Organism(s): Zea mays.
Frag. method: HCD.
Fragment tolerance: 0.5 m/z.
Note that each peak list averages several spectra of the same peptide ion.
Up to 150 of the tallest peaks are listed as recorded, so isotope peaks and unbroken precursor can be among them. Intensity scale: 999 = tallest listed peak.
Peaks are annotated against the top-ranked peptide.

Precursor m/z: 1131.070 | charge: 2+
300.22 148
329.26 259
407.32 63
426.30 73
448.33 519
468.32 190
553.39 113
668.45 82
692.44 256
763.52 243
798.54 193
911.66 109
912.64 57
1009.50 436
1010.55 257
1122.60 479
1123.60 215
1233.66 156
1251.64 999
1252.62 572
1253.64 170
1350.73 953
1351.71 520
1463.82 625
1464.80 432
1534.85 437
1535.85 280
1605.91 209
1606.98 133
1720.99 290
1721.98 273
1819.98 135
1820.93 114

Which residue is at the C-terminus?
R (arginine).

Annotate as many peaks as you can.
y4 at 448.33, y6 +ED at 692.44, y7 +A at 763.52, y9 +DM at 1009.50, y10 +L at 1122.60, y11 +E at 1251.64, y12 +V at 1350.73, y13 +L at 1463.82, y14 +A at 1534.85, y15 +A at 1605.91, y16 +D at 1720.99, y17 +V at 1819.98, b3 +LQS at 329.26, b8 at 798.54, b9 +L at 911.66, y11-18 at 1233.66, b9+i at 912.64, y9+i at 1010.55, y10+i at 1123.60, y11+i at 1252.62, y12+i at 1351.71, y13+i at 1464.80, y14+i at 1535.85, y15+i at 1606.98, y16+i at 1721.98, y17+i at 1820.93

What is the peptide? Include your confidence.
LQSLVDAALVELDMAEDATTR
Estimated confidence: near certain
Alternatives: nothing close

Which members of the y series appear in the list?
y4, y6, y7, y9, y10, y11, y12, y13, y14, y15, y16 and y17.